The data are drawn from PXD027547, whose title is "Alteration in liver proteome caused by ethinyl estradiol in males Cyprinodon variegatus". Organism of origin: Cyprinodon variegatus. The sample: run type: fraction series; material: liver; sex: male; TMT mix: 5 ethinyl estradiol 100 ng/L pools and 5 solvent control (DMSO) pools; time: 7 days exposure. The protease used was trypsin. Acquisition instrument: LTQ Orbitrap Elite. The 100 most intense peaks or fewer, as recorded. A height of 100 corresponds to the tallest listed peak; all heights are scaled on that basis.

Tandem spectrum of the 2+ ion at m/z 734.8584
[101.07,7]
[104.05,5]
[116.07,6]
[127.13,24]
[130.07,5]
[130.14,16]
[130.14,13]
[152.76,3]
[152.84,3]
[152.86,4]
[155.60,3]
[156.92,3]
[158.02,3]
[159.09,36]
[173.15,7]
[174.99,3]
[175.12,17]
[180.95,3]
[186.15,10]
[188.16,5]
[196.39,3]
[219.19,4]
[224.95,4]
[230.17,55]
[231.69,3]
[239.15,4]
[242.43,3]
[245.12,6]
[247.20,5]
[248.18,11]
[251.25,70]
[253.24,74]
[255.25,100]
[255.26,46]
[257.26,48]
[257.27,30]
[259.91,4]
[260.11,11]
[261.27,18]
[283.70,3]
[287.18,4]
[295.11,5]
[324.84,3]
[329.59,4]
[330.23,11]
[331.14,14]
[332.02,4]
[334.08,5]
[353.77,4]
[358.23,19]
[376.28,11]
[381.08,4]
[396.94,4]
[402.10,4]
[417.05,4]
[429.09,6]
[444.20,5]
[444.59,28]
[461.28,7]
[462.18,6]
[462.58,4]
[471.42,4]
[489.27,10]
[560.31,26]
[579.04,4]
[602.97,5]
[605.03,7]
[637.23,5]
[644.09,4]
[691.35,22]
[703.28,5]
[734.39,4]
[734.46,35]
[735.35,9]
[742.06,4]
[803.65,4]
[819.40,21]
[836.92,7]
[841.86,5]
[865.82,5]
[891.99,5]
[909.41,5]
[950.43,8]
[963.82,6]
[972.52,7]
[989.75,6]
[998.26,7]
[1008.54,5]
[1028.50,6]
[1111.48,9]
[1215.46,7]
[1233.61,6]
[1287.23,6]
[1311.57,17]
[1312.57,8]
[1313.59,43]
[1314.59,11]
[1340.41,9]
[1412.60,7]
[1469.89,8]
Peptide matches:
  [TMT6plex]-QMAMQMAWSR, 0.99
Mods: a TMT 6/10/11-plex tag on the N-terminus | Calculated mass: 1467.6988 Da | Intensity explained: 26% | Bonds covered: 6 of 9 | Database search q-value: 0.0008 | Protein: Plasminogen receptor, C-terminal lysine transmembrane protein (A0A3Q2CWQ9) | Protein positions: 42-51 | Precursor neutral mass: 1467.702 Da
Ions assigned:
ion	m/z
immonium Q	101.07
immonium M	104.05
reporter	127.13
reporter	130.14
reporter	130.14
immonium W	159.09
y1	175.12
whole tag	230.17
y2-NH3	245.12
a1	330.23
b1	358.23
a2	461.28
b2	489.27
b3	560.31
b4	691.35
b5	819.40
y7	909.41
y9	1111.48